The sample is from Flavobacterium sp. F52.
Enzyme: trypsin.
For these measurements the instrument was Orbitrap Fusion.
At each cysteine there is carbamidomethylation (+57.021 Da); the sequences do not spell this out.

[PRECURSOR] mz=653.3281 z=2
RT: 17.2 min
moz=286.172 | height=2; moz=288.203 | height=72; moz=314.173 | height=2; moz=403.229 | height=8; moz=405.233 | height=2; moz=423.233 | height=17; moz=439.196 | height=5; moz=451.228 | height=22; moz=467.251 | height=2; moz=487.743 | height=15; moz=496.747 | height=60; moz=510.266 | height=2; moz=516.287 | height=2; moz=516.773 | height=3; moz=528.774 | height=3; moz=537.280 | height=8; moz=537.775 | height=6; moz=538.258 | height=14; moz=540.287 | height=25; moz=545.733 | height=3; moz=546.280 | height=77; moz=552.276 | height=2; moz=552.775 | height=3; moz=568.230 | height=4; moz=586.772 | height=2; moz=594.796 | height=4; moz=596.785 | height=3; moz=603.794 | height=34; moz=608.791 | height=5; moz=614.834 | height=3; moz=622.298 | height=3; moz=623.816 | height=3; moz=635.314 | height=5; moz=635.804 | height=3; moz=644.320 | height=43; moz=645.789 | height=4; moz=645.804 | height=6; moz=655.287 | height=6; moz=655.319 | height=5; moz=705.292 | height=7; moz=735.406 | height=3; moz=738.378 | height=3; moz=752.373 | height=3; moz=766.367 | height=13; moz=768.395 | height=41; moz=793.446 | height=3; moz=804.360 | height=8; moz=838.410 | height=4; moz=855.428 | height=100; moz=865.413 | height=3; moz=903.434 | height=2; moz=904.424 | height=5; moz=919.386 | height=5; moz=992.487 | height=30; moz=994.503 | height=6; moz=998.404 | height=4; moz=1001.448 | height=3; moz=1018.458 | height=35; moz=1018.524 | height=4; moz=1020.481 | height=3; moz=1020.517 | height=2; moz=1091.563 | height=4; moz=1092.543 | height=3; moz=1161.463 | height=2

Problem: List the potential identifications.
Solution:
* VDVHSDLHDIR [very likely]

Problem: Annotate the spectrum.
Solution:
855.428: y_7+
546.280: y_9++
288.203: y_2+
496.747: y_8++
644.320: precursor-H2O++
768.395: y_6+
1018.458: b_9+
603.794: y_10++
992.487: y_8+
540.287: y_4+
451.228: b_4+
423.233: a_4+
487.743: y_8-H2O++
538.258: b_5+
766.367: b_7+
537.280: y_9-H2O++
403.229: y_3+
537.775: y_9-NH3++
838.410: y_7-NH3+
594.796: y_10-H2O++
1091.563: y_9+
738.378: a_7+
903.434: b_8+
510.266: a_5+
286.172: a_3+
314.173: b_3+

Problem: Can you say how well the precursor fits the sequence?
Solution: The calculated value is m/z 653.3309, and the resulting error is -4.3 ppm.

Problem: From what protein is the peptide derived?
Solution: FeS assembly protein SufD (NU08_0779, A0A444W2K3, Flavobacterium anhuiense), residues 18 to 28 (shared; other genes: 1).

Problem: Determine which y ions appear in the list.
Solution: y2, y3, y4, y6, y7, y8, y9 and y10.